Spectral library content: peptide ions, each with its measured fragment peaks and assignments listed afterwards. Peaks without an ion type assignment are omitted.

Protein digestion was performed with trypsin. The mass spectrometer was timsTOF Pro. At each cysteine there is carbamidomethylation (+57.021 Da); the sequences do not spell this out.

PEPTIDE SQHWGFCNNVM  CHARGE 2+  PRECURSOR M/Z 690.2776
353.152 : 59 b3
500.689 : 25 b8-NH3²⁺
521.216 : 16 b4-H2O
539.228 : 23 b4
557.708 : 55 b9-NH3²⁺
566.223 : 90 b9²⁺
596.249 : 15 b5
606.746 : 26 b10-H2O²⁺
615.749 : 56 b10²⁺
620.213 : 17 y5-NH3
715.325 : 17 a6
725.304 : 22 b6-H2O
743.318 : 100 b6
903.349 : 20 b7
999.369 : 15 b8-H2O
1017.409 : 21 b8
1103.429 : 22 a9
1114.425 : 22 b9-NH3
1131.448 : 20 b9
Confidence: almost certain, 99%

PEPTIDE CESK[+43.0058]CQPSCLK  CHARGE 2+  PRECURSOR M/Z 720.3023
262.082 : 12 a2
290.076 : 13 b2
377.119 : 12 b3
419.169 : 8 SK[+43.0058]C internal
420.223 : 10 y3
530.198 : 9 b4-H2O
548.207 : 6 b4
604.305 : 100 y5
640.278 : 17 y10²⁺
711.784 : 83 precursor-NH3²⁺
732.365 : 11 y6
836.300 : 14 b6
892.388 : 20 y7
1133.498 : 9 y9-NH3
1150.532 : 6 y9
Confidence: highly likely, 90%